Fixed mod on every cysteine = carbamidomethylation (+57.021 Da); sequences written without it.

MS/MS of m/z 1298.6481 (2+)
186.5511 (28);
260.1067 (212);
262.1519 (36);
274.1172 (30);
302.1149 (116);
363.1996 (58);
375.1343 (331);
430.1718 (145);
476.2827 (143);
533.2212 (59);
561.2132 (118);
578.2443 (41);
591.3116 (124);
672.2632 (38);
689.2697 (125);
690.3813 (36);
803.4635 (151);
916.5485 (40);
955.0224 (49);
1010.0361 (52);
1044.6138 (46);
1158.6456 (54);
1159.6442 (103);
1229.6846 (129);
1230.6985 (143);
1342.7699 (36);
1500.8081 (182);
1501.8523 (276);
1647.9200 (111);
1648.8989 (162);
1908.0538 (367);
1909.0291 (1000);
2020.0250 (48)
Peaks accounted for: 260.1067 -> b2, 262.1519 -> y2, 274.1172 -> internal DW-CO, 302.1149 -> internal DW, 363.1996 -> y3, 375.1343 -> b3, 430.1718 -> internal QDW, 476.2827 -> y4, 533.2212 -> a4, 561.2132 -> b4, 591.3116 -> y5, 689.2697 -> b5, 690.3813 -> y6, 803.4635 -> y7, 916.5485 -> y8, 1010.0361 -> y19-NH3++, 1044.6138 -> y10, 1158.6456 -> y11, 1229.6846 -> y12, 1230.6985 -> y12 isotope, 1342.7699 -> y13, 1647.9200 -> y16
Interpretation: MQDWQPYFGTLANGAILVDLTSR
Match confidence: 0.99
Also possible: none found
Theoretical neutral mass: 2595.2792 Da
Precursor mass error: +1.0 ppm
Intensity explained: 50%
Protein: ErfK/YbiS/YcfS/YnhG family protein (Pden_2581, A1B574)
Location: 73-95

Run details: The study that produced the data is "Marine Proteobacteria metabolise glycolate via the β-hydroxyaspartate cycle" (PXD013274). The sample material stems from Paracoccus denitrificans PD1222. Sample conditions: strain: PD1222; material: cells; time: mid-exponential phase; extract: SDS lysate, tryptic peptides (SP3). Proteins were cut into peptides with trypsin. The mass spectrometer used for acquisition was Q Exactive.